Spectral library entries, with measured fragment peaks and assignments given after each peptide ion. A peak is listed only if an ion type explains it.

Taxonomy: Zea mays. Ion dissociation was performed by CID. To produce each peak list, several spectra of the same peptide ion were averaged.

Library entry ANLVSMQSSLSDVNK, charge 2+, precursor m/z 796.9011
  186.084 8 = b_2
  299.166 88 = b_3
  360.218 16 = y_3
  370.238 19 = a_4
  398.233 38 = b_4
  467.253 10 = b_5-H2O
  475.246 24 = y_4
  485.268 28 = b_5
  489.238 6 = y_9++
  562.275 28 = y_5
  639.300 6 = y_12-NH3++
  675.357 28 = y_6
  704.352 14 = y_13++
  704.845 10 = y_13++ isotope
  744.360 16 = b_7
  762.388 42 = y_7
  831.400 14 = b_8
  849.419 97 = y_8
  977.471 53 = y_9
  1108.515 39 = y_10
  1195.547 100 = y_11
  1294.615 31 = y_12
Assignment confidence: firm

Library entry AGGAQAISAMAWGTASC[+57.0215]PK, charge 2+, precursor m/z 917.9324
  368.150 36 = b_5-NH3
  385.176 37 = b_5
  404.191 19 = y_3
  439.187 32 = b_6-NH3
  456.212 100 = b_6
  491.220 22 = y_4
  541.299 40 = a_7
  552.274 24 = b_7-NH3
  562.255 24 = y_5
  569.295 91 = b_7
  656.326 31 = b_8
  663.301 23 = y_6
  709.353 30 = b_9-H2O
  720.324 87 = y_7
  727.362 32 = b_9
  858.404 27 = b_10
  906.401 76 = y_8
  909.415 24 = prec-NH3++
  929.435 28 = b_11
  977.438 70 = y_9
  1108.474 45 = y_10
  1179.514 29 = y_11
  1266.545 86 = y_12
  1379.630 21 = y_13
Assignment confidence: firm

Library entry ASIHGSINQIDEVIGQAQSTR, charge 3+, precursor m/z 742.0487
  363.194 7 = y_3
  430.726 6 = y_8++
  454.725 10 = b_9++
  491.250 10 = y_4
  511.267 5 = b_10++
  511.767 6 = b_10++ isotope
  562.286 16 = y_5
  568.779 16 = b_11++
  624.300 4 = b_12-H2O++
  624.790 5 = b_12-NH3++
  633.300 42 = b_12++
  666.346 8 = b_7
  682.833 21 = b_13++
  690.343 18 = y_6
  730.339 9 = y_7-NH3
  739.374 6 = b_14++
  747.364 100 = y_7
  780.388 10 = b_8
  843.420 4 = y_8-NH3
  860.446 58 = y_8
  908.446 20 = b_9
  959.516 6 = y_9
  1021.526 10 = b_10
  1088.557 4 = y_10
  1136.556 4 = b_11
  1203.587 9 = y_11
  1265.598 8 = b_12
  1364.666 6 = b_13
Assignment confidence: firm